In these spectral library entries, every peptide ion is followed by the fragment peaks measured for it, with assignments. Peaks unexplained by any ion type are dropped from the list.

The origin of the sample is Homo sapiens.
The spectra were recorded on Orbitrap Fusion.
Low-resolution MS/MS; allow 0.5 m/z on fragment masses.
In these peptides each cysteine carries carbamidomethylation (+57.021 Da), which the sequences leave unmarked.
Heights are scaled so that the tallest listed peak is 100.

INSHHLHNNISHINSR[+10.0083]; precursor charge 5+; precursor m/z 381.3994
185.14 (100) "y1", 272.16 (38) "y2", 318.79 (39) "y5(2+) or b8(3+)", 362.37 (33) "y6(2+)", 386.22 (77) "y3", 452.25 (24) "b4", 499.26 (85) "y4", 500.18 (34) "y4 isotope",
636.38 (36) "y5", 723.30 (42) "y6"
Est. probability: 99%

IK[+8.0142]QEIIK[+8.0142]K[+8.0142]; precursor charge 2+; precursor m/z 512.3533
137.08 (100) "y1-18", 155.05 (12) "y1", 233.08 (3) "b2-17", 250.13 (12) "b2", 273.13 (5) "y2-18", 291.21 (9) "y2", 378.21 (3) "b3", 404.19 (6) "y3",
489.22 (3) "b4-18", 507.24 (3) "b4", 517.30 (5) "y4", 592.36 (3) "a5", 620.39 (4) "b5", 646.34 (6) "y5", 733.35 (3) "b6", 756.47 (8) "y6-18",
757.48 (12) "y6-17", 758.30 (4) "y6-17 isotope", 774.50 (18) "y6", 775.36 (10) "y6 isotope", 910.55 (7) "y7"
Est. probability: 99%

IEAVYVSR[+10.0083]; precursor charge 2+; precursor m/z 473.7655
136.05 (16) "Y immonium", 185.07 (33) "y1", 215.12 (57) "a2", 243.11 (44) "b2", 254.10 (17) "y2-18", 272.14 (11) "y2", 314.14 (19) "b3", 353.19 (20) "y3-18 or y6(2+)",
371.16 (12) "y3", 417.26 (10) "y7(2+)", 516.20 (7) "y4-18", 534.22 (41) "y4", 535.18 (10) "y4 isotope", 633.35 (26) "y5", 634.42 (6) "y5 isotope", 686.35 (27) "y6-18",
687.27 (9) "y6-18 isotope", 704.36 (100) "y6", 705.33 (38) "y6 isotope", 815.44 (6) "y7-18", 833.41 (48) "y7", 834.41 (20) "y7 isotope"
Est. probability: 99%

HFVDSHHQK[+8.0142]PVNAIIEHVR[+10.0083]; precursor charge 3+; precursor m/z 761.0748
185.10 (13) "y1", 257.14 (39) "a2", 266.07 (14) "y2-18", 284.17 (28) "y2", 285.14 (48) "b2", 366.16 (11) "b3-18", 389.19 (7) "y6(2+)", 421.26 (13) "y3",
494.62 (12) "b8(2+)", 499.27 (13) "b4", 550.37 (8) "y4", 563.00 (19) "b9(2+)", 579.47 (9) "y10(2+)", 647.60 (11) "y11(2+)", 663.36 (16) "y5", 705.32 (12) "b6-18",
723.31 (16) "b6", 776.43 (11) "y6", 780.09 (14) "y13(2+)", 832.36 (7) "a7", 847.46 (13) "y7", 860.32 (10) "b7", 892.06 (16) "y15(2+)", 961.52 (22) "y8",
962.51 (10) "y8 isotope", 988.44 (7) "b8", 999.21 (41) "y17(2+)", 1060.54 (9) "y9", 1072.72 (24) "y18(2+)", 1124.47 (7) "b9", 1157.62 (100) "y10", 1158.62 (64) "y10 isotope",
1293.70 (17) "y11", 1294.71 (14) "y11 isotope", 1421.77 (13) "y12", 1422.77 (8) "y12 isotope"
Est. probability: 99%

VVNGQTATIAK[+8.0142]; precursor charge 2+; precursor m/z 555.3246
137.14 (28) "y1-18", 155.06 (16) "y1", 171.14 (100) "a2", 199.09 (33) "b2", 226.11 (20) "y2", 339.24 (12) "y3", 440.28 (17) "y4", 511.33 (11) "y5",
546.31 (10) "parent-18(2+)", 612.36 (22) "y6", 613.24 (9) "y6 isotope", 722.42 (8) "y7-18", 740.33 (11) "y7", 797.38 (20) "y8", 798.40 (11) "y8 isotope", 911.44 (46) "y9",
912.42 (22) "y9 isotope"
Est. probability: 99%

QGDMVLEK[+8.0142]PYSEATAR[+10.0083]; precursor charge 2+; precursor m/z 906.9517
185.13 (6) "y1", 186.03 (3) "b2", 283.09 (6) "b3-18", 284.08 (7) "b3-17", 301.13 (17) "b3", 339.11 (20) "y3-18", 414.19 (8) "b4-18", 415.13 (16) "b4-17",
416.11 (5) "b4-17 isotope", 428.23 (10) "y4", 432.18 (11) "b4", 503.24 (6) "a5", 513.20 (7) "b5-18", 514.16 (17) "b5-17", 515.16 (7) "b5-17 isotope", 520.79 (6) "y9(2+)",
531.22 (6) "b5", 641.89 (5) "y11(2+)", 807.38 (4) "y7", 843.04 (4) "y15(2+)", 886.40 (4) "y8-18", 898.20 (35) "parent-18(2+)", 898.87 (21) "parent-17(2+)", 904.39 (100) "y8",
1040.51 (38) "y9", 1041.49 (18) "y9 isotope", 1169.53 (38) "y10", 1170.51 (23) "y10 isotope", 1282.62 (40) "y11", 1283.60 (33) "y11 isotope", 1381.67 (11) "y12", 1382.68 (9) "y12 isotope"
Est. probability: 99%